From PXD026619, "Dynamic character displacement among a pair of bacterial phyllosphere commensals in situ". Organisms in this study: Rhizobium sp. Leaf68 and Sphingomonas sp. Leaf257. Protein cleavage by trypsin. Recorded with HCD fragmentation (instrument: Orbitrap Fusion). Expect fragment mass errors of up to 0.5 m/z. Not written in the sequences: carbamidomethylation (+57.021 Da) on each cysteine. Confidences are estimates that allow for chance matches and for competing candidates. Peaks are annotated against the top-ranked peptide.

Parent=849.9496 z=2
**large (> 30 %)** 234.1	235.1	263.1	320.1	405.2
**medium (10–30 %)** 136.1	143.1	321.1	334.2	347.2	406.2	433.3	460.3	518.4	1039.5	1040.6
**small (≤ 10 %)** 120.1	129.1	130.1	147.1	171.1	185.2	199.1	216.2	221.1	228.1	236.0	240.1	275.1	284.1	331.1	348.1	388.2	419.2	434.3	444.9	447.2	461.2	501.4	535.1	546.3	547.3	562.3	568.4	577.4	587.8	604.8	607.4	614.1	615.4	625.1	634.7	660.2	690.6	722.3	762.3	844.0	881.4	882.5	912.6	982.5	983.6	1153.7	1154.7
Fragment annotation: 147.1 = y1, 234.1 = y2, 347.2 = y3, 460.3 = y4, 607.4 = y5, 881.4 = y7, 982.5 = y8, 1039.5 = y9, 1153.7 = y10, 577.4 = y10^2, 263.1 = b2, 320.1 = b3, 433.3 = b4, 546.3 = b5, 660.2 = b6, 129.1 = y1-18, 216.2 = y2-18, 625.1 = y11-18^2, 235.1 = a2, 405.2 = a4, 518.4 = a5, 120.1 = immonium F, 136.1 = immonium Y, 461.2 = y4 13C, 1154.7 = y10 13C
Interpretation: VYGILNGTCNFILSK, very strong, 99%
Formula: C77H123N19O22S
Theoretical neutral mass: 1697.8811 Da
Mass error: +2.1 ppm
Explained intensity: 63%
Cleavages seen: 12 of 14
Measured neutral mass: 1697.885 Da